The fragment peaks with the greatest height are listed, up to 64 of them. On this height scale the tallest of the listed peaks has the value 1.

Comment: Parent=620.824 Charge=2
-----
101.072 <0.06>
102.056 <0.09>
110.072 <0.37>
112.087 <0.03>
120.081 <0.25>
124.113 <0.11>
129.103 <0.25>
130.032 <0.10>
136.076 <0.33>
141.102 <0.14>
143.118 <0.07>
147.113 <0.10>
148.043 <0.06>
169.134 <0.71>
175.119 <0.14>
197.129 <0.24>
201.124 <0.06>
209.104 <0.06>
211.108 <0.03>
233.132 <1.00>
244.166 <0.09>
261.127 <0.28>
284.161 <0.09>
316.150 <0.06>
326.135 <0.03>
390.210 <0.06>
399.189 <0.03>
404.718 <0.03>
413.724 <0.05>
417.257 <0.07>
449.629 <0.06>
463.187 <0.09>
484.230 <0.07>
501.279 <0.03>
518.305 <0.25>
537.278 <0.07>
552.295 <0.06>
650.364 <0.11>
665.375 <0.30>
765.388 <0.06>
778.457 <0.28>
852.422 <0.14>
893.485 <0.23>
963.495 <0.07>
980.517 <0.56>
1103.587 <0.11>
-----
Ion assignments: y1+ +K at 147.113, y3+ +NR at 417.257, y4+ +T at 518.305, y5+ +F at 665.375, y6+ +L at 778.457, y7+ +D at 893.485, y8+ +S at 980.517, b2+ +M(+15.99)L at 261.127, b4+ +SD at 463.187, y1-H2O+ at 129.103, y4-NH3+ at 501.279, y8-NH3+ at 963.495, b2-CH4SO+ at 197.129, b3-CH4SO+ at 284.161, b4-CH4SO+ at 399.189, a2+ at 233.132, int(LS) at 201.124, int(LSD) at 316.150, imm. R-NH3 at 112.087, imm. F at 120.081
Peptide call: M(+15.99)LSDLFTNRK
ID confidence: 99%
Molecular formula: C53H89N15O17S; Explained intensity: 57%; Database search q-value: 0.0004; Observed mass: 1239.633 Da; Termini: one end was not made by the enzyme

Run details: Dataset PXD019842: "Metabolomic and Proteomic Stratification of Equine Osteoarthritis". The origin of the sample is Equus caballus. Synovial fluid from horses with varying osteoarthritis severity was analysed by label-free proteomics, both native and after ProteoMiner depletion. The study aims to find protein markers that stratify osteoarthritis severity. Protease used: trypsin. Acquired on Q Exactive.